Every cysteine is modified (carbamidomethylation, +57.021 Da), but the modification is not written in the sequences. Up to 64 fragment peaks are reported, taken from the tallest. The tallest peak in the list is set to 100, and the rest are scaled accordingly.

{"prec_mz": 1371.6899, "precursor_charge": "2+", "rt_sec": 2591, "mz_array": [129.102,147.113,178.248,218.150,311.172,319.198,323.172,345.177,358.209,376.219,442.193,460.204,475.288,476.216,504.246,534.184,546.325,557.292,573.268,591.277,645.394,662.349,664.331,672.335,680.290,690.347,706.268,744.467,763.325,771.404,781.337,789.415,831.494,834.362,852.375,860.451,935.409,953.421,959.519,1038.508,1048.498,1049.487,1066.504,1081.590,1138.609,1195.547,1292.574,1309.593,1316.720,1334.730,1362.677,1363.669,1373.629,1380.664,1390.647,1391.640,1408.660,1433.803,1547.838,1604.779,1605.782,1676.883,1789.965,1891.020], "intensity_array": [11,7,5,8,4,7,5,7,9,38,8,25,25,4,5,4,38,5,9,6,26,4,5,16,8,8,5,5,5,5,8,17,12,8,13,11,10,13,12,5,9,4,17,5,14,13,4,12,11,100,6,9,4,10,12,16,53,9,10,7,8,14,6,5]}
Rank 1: KTDN[Deamidated]GYTATIENVPVGSYSVVAVGTAK (confidence 98%)
Modifications: deamidation on N4; Chemical formula: C120H192N30O43; Precursor mass error: -3.9 ppm; Backbone bonds with an ion: 21 of 26; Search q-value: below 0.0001; Precursor neutral mass: 2741.365 Da; Order taken from the database: K1-D3, G5-Y6, P14-V15, S17-Y18
Fragment matches:
y1-H2O 129.102
y1 147.113
y2 218.150
internal NVP 311.172
y3 319.198
b3 345.177
y4-H2O 358.209
y4 376.219
b4-H2O 442.193
b4 460.204
y5 475.288
internal PVGSY 504.246
y6 546.325
internal PVGSYS 591.277
y7 645.394
b6 680.290
y8 744.467
b7-H2O 763.325
b7 781.337
y9 831.494
b8-H2O 834.362
b8 852.375
b9-H2O 935.409
b9 953.421
a10 1038.508
b10-H2O 1048.498
b10 1066.504
y11 1081.590
y12 1138.609
b11 1195.547
b12-NH3 1292.574
b12 1309.593
y14-H2O 1316.720
y14 1334.730
a13 1380.664
b13-H2O 1390.647
b13-NH3 1391.640
b13 1408.660
y15 1433.803
y16 1547.838
b15 1604.779
b15 isotope 1605.782
y17 1676.883
y18 1789.965
y19 1891.020

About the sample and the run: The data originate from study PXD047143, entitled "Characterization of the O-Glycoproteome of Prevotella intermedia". The sample was sourced from Prevotella intermedia ATCC 25611 = DSM 20706. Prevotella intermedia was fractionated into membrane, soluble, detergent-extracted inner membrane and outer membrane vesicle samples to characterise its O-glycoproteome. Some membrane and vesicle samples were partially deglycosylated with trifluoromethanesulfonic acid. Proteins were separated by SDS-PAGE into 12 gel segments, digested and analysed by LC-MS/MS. Recorded for this sample: strain: ATCC 25611. Peptides were generated by digestion with trypsin. The mass spectrometer used for acquisition was Orbitrap Fusion Lumos.